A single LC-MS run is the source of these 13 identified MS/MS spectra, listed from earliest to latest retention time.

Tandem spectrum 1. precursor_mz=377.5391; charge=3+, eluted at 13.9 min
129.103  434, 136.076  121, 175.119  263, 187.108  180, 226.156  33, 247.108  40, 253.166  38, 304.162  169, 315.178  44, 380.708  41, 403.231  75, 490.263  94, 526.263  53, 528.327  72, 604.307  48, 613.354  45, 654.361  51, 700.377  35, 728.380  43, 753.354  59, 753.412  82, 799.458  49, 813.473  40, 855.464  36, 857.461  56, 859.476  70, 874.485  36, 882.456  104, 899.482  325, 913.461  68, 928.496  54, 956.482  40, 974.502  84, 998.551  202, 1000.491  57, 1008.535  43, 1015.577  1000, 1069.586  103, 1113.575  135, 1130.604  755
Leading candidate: DVRRNSVER (0.99)
Modified residues: none
Precursor error: +0.2 ppm
Share of listed intensity explained: 61%
From protein: Death-inducer obliterator 1 (DIDO1, Q9BTC0)
Observed mass: 1129.595 Da
Annotation: 175.119 -> y1, 187.108 -> a2, 304.162 -> y2, 380.708 -> y6^2+, 403.231 -> y3, 490.263 -> y4, 604.307 -> y5, 728.380 -> b6, 899.482 -> y7-NH3, 998.551 -> y8-NH3, 1015.577 -> y8, 1130.604 -> prec

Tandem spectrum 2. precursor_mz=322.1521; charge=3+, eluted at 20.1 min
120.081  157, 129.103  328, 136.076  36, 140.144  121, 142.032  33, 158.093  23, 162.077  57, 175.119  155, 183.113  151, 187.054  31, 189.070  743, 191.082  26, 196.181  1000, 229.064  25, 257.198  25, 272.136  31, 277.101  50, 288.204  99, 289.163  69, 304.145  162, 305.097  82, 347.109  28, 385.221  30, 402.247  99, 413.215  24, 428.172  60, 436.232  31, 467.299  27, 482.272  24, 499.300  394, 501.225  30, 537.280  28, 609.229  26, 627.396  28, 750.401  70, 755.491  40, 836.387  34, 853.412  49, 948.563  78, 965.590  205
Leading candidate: (-17.03)-QCGRTFNR (0.99)
Modified residues: cyclisation to pyroglutamate on the N-terminus
Precursor error: -0.0 ppm
Share of listed intensity explained: 16%
From protein: Zinc finger protein 783 (ZNF783, Q6ZMS7)
Observed mass: 963.434 Da
Annotation: 120.081 -> imm. F, 158.093 -> y1-NH3, 175.119 -> y1, 187.054 -> a2, 272.136 -> y2-NH3, 289.163 -> y2, 428.172 -> b4, 436.232 -> y3, 537.280 -> y4, 750.401 -> y6, 836.387 -> y7-NH3, 853.412 -> y7

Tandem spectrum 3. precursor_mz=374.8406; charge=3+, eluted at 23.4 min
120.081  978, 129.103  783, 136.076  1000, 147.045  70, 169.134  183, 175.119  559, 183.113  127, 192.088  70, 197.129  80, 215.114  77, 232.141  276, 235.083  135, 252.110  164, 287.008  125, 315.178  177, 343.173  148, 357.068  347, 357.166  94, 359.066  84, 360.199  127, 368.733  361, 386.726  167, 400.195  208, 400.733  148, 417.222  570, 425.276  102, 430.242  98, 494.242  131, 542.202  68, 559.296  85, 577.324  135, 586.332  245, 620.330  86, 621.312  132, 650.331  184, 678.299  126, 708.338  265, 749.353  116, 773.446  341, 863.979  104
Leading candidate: YNHSGFGQGR (0.99)
Modified residues: none
Precursor error: -0.3 ppm
Share of listed intensity explained: 49%
From protein: Protein FAM98A (FAM98A, Q8NCA5)
Observed mass: 1121.500 Da
Annotation: 120.081 -> imm. F, 136.076 -> imm. Y, 175.119 -> y1, 215.114 -> y2-NH3, 232.141 -> y2, 252.110 -> internal NH, 343.173 -> y3-NH3, 360.199 -> y3, 400.195 -> y4-NH3, 417.222 -> y4, 542.202 -> b5-NH3, 621.312 -> y6, 708.338 -> y7

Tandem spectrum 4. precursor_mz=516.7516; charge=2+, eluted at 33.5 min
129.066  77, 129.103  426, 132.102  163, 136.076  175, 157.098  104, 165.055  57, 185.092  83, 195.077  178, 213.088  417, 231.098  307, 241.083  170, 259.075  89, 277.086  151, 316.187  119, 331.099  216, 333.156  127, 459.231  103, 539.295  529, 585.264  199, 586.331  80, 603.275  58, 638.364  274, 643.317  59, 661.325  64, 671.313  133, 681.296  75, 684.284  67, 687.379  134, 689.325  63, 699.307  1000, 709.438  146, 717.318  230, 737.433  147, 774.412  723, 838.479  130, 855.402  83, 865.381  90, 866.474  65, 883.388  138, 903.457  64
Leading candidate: EESTRNPSL (0.99)
Modified residues: none
Precursor error: +0.3 ppm
Share of listed intensity explained: 50%
From protein: [F-actin]-monooxygenase MICAL2 (MICAL2, O94851)
Observed mass: 1031.489 Da
Annotation: 132.102 -> y1, 157.098 -> internal PS-CO, 185.092 -> internal PS, 231.098 -> a2, 241.083 -> b2-H2O, 316.187 -> y3, 459.231 -> internal STRN, 585.264 -> b5-H2O, 586.331 -> y5, 603.275 -> b5, 687.379 -> y6, 689.325 -> a6, 699.307 -> b6-H2O, 717.318 -> b6, 774.412 -> y7, 883.388 -> b8-H2O, 903.457 -> y8

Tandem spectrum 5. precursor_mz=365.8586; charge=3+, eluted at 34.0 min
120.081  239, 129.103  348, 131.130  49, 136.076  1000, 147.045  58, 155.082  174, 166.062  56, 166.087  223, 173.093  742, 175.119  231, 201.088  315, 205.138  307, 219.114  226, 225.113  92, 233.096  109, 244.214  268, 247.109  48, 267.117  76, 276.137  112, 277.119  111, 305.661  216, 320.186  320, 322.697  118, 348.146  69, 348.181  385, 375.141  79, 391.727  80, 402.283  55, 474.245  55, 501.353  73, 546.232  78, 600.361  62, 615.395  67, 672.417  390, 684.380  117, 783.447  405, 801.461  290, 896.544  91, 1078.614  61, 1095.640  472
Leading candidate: YMEGNVRKV (0.99)
Modified residues: none
Precursor error: -0.3 ppm
Share of listed intensity explained: 28%
From protein: Aminopeptidase N (ANPEP, P15144)
Observed mass: 1094.554 Da
Annotation: 136.076 -> imm. Y, 267.117 -> a2, 402.283 -> y3, 501.353 -> y4, 615.395 -> y5, 672.417 -> y6, 783.447 -> y7-H2O, 801.461 -> y7

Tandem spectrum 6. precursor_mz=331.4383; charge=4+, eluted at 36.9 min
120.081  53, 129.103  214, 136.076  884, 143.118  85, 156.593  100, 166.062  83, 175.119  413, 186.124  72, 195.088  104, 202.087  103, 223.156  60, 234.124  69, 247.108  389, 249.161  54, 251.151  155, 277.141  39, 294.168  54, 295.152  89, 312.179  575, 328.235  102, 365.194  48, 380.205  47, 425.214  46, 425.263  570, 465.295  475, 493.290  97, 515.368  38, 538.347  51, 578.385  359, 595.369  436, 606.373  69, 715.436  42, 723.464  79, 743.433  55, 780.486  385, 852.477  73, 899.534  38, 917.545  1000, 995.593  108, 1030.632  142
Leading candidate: EYLHGKGIIHR (0.99)
Modified residues: none
Precursor error: -1.1 ppm
Share of listed intensity explained: 66%
Observed mass: 1321.724 Da
Annotation: 136.076 -> imm. Y, 156.593 -> y2^2+, 175.119 -> y1, 186.124 -> internal GK, 195.088 -> internal HG, 223.156 -> internal LH-CO, 251.151 -> internal LH, 294.168 -> y2-H2O, 295.152 -> y2-NH3, 312.179 -> y2, 380.205 -> internal HGKG, 425.263 -> y3, 538.347 -> y4, 595.369 -> y5, 723.464 -> y6, 780.486 -> y7, 917.545 -> y8, 1030.632 -> y9

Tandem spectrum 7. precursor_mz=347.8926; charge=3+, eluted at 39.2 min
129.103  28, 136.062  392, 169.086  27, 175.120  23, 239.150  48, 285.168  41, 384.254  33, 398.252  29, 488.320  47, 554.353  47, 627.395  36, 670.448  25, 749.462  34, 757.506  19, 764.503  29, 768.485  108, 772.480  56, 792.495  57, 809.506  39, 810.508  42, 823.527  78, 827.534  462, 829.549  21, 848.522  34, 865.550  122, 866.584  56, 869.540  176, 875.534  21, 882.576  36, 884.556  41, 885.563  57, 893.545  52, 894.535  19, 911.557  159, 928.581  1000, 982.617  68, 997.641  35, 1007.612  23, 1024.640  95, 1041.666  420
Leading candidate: RQLRVRTI (0.85)
Modified residues: none
Precursor error: -0.7 ppm
Share of listed intensity explained: 19%
From protein: H/ACA ribonucleoprotein complex subunit DKC1 (DKC1, O60832)
Observed mass: 1040.656 Da
Annotation: 285.168 -> b2, 398.252 -> b3, 488.320 -> y4, 554.353 -> b4, 627.395 -> y5-NH3, 757.506 -> y6, 792.495 -> b6-NH3, 885.563 -> y7, 893.545 -> b7-NH3, 1041.666 -> prec

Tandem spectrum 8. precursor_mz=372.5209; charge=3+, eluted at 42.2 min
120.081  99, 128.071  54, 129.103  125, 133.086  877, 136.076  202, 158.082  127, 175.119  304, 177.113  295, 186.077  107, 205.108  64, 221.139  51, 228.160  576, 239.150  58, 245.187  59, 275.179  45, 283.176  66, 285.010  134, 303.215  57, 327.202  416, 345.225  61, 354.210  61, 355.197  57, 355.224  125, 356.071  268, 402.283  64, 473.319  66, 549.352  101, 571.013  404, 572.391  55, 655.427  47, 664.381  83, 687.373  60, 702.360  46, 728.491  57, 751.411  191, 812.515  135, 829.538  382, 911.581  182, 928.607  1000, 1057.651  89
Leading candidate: NYSSDFVKR (0.99)
Modified residues: none
Precursor error: +0.1 ppm
Share of listed intensity explained: 16%
From protein: Sterile alpha motif domain-containing protein 9-like (SAMD9L, Q8IVG5)
Observed mass: 1114.541 Da
Annotation: 120.081 -> imm. F, 136.076 -> imm. Y, 175.119 -> y1, 275.179 -> y4^2+, 303.215 -> y2, 402.283 -> y3, 549.352 -> y4, 664.381 -> y5, 751.411 -> y6

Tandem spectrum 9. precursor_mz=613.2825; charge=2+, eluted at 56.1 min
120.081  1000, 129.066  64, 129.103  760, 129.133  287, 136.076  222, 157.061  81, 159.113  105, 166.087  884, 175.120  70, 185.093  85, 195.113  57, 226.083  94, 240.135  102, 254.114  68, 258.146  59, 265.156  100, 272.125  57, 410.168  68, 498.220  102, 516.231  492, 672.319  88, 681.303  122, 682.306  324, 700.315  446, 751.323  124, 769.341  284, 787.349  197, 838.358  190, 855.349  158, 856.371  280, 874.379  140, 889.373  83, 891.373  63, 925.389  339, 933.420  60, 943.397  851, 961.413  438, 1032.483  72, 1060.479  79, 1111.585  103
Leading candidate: KEEEPSSSSVF (0.99)
Modified residues: none
Precursor error: -0.5 ppm
Share of listed intensity explained: 68%
From protein: Amine oxidase [copper-containing] 3 (AOC3, Q16853)
Observed mass: 1224.550 Da
Annotation: 120.081 -> imm. F, 166.087 -> y1, 185.093 -> internal PS, 240.135 -> b2-H2O, 254.114 -> internal PSS-H2O, 258.146 -> b2, 265.156 -> y2, 272.125 -> internal PSS, 498.220 -> b4-H2O, 516.231 -> b4, 672.319 -> a6, 682.306 -> b6-H2O, 700.315 -> b6, 769.341 -> b7-H2O, 787.349 -> b7, 856.371 -> b8-H2O, 874.379 -> b8, 933.420 -> a9, 943.397 -> b9-H2O, 961.413 -> b9, 1032.483 -> a10, 1060.479 -> b10

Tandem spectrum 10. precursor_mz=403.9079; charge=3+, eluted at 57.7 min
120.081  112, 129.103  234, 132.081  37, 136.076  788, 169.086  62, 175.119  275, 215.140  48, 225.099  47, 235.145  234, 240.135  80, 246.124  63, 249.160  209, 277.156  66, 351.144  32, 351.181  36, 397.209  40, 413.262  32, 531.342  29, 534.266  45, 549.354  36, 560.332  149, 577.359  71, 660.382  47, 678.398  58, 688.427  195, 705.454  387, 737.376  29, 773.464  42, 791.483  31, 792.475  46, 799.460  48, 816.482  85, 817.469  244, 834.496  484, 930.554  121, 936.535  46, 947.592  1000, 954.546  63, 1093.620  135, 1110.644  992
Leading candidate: VYIEKFVRR (0.99)
Modified residues: none
Precursor error: -0.9 ppm
Share of listed intensity explained: 68%
From protein: Thioredoxin domain-containing protein 11 (TXNDC11, Q6PKC3)
Observed mass: 1208.702 Da
Annotation: 120.081 -> imm. F, 136.076 -> imm. Y, 175.119 -> y1, 235.145 -> a2, 249.160 -> internal YI-CO, 277.156 -> internal YI, 413.262 -> y3-NH3, 531.342 -> internal KFVR, 560.332 -> y4-NH3, 577.359 -> y4, 688.427 -> y5-NH3, 705.454 -> y5, 816.482 -> y6-H2O, 817.469 -> y6-NH3, 834.496 -> y6, 930.554 -> y7-NH3, 1093.620 -> y8-NH3, 1110.644 -> y8

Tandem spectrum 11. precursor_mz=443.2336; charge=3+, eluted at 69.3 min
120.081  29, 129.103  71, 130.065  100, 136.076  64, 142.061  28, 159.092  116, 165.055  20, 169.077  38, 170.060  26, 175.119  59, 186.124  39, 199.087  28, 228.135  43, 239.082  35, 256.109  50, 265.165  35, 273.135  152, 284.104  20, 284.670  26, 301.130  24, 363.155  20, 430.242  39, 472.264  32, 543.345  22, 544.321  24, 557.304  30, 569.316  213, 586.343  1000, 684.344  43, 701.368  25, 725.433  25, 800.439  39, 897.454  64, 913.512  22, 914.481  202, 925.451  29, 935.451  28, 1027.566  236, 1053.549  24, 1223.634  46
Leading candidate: NWINVDPSRAR (0.99)
Modified residues: none
Precursor error: -0.2 ppm
Share of listed intensity explained: 72%
From protein: Transmembrane prolyl 4-hydroxylase (P4HTM, Q9NXG6)
Observed mass: 1326.679 Da
Annotation: 159.092 -> imm. W, 175.119 -> y1, 228.135 -> internal IN, 273.135 -> a2, 284.104 -> b2-NH3, 284.670 -> y5-H2O^2+, 301.130 -> b2, 472.264 -> y4-NH3, 569.316 -> y5-NH3, 586.343 -> y5, 684.344 -> y6-NH3, 701.368 -> y6, 800.439 -> y7, 897.454 -> y8-NH3, 914.481 -> y8, 1027.566 -> y9

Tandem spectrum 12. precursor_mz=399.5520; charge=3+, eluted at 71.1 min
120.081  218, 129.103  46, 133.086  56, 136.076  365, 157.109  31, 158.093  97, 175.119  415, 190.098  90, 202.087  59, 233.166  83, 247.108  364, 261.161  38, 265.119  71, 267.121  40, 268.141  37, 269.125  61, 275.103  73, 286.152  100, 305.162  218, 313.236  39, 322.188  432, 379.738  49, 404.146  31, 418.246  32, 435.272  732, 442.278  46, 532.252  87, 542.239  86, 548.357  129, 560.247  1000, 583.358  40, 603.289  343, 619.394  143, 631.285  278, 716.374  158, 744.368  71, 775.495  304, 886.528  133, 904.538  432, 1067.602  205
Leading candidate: EYERAIIFR (0.99)
Modified residues: none
Precursor error: -0.7 ppm
Share of listed intensity explained: 79%
From protein: Stomatin (STOM, P27105)
Observed mass: 1195.634 Da
Annotation: 120.081 -> imm. F, 136.076 -> imm. Y, 157.109 -> y1-H2O, 158.093 -> y1-NH3, 175.119 -> y1, 233.166 -> internal IF-CO, 261.161 -> internal IF, 265.119 -> a2, 268.141 -> internal ER-H2O, 275.103 -> b2-H2O, 286.152 -> internal ER, 305.162 -> y2-NH3, 322.188 -> y2, 379.738 -> y6-NH3^2+, 404.146 -> b3-H2O, 418.246 -> y3-NH3, 435.272 -> y3, 548.357 -> y4, 560.247 -> b4-H2O, 619.394 -> y5, 631.285 -> b5-H2O, 744.368 -> b6-H2O, 775.495 -> y6, 886.528 -> y7-H2O, 904.538 -> y7, 1067.602 -> y8

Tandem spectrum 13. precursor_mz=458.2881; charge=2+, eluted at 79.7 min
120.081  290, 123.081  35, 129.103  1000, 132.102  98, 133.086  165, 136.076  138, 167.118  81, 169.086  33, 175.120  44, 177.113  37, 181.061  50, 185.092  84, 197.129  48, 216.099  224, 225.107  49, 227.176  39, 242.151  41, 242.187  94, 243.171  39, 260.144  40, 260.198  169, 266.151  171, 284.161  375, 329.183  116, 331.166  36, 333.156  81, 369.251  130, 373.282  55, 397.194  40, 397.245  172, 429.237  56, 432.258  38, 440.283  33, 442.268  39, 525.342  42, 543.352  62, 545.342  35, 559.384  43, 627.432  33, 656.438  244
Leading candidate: KMPSVIKI (0.90)
Modified residues: none
Precursor error: -0.7 ppm
Share of listed intensity explained: 17%
From protein: Intermembrane lipid transfer protein VPS13B (VPS13B, Q7Z7G8)
Observed mass: 914.562 Da
Annotation: 132.102 -> y1, 242.187 -> y2-H2O, 243.171 -> y2-NH3, 260.144 -> b2, 260.198 -> y2, 373.282 -> y3, 559.384 -> y5, 656.438 -> y6

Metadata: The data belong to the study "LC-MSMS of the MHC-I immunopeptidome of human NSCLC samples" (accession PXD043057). Organism(s): Homo sapiens. No protease digestion was performed before the peptides were measured. Instrument: orbitrap.